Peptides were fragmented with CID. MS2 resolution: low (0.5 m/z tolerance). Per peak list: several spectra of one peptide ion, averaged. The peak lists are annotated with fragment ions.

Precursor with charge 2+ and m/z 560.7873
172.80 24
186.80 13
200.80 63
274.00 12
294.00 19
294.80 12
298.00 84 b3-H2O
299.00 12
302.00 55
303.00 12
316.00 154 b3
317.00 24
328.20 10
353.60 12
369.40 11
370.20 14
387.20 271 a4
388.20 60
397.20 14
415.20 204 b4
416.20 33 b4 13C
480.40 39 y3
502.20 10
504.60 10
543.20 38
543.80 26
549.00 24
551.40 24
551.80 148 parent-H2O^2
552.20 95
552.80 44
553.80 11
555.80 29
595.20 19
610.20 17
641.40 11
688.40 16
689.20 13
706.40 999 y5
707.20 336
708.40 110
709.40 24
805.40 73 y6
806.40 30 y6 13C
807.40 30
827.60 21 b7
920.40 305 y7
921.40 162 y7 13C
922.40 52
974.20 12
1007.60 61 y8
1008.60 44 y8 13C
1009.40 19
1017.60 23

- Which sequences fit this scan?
  ISDVPEWFK - near certain

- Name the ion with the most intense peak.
  m/z 706.40 corresponds to y5, i.e. the last 5 residues (PEWFK), charge 1+.

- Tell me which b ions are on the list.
  b3, b4 and b7.